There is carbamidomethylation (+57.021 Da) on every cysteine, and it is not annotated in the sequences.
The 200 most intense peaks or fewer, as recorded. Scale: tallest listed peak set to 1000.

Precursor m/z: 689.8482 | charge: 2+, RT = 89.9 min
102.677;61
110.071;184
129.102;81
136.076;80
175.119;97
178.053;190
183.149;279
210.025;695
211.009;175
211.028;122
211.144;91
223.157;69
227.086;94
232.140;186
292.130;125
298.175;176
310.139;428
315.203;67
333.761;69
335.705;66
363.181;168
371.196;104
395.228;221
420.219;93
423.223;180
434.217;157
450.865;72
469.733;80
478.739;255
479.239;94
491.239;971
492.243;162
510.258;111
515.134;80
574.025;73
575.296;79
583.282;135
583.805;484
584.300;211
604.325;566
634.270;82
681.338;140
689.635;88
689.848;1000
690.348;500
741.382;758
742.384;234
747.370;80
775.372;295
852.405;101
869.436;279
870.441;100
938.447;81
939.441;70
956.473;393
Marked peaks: y1 175.119, y2 232.140, y3 363.181, y4 434.217, y5 491.239, y6 604.325, y7 741.382, y7++ 371.196, y8 869.436, y9 956.473, y9++ 478.739, y11++ 583.805, b3 310.139, b4 423.223, b5 510.258, b7 775.372, y8-NH3 852.405, y9-H2O++ 469.733, y11-NH3++ 575.296, b3-H2O 292.130, a4 395.228, p-NH3++ 681.338, p++ 689.848, internal PL-CO 183.149, internal PL 211.144, internal PLS 298.175, H immonium 110.071, y9++ iso1 479.239, y5 iso1 492.243, p++ iso1 690.348, y7 iso1 742.384, y8 iso1 870.441
Best hit: [-17.0265]-QTPLSQHIGAMGR
Reliability: 99%
Other contenders: none
Mods: cyclisation to pyroglutamate on the N-terminus
Elemental formula: C58H95N19O18S
Bond coverage: 11 of 12
Precursor neutral mass: 1377.682 Da
Stretches of unproven order: Q1-T2

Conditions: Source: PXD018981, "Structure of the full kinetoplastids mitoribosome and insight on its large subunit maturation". Species in the dataset: Leishmania tarentolae and Trypanosoma cruzi cruzi. The peptides result from digestion with trypsin. The peptides were measured on Q Exactive.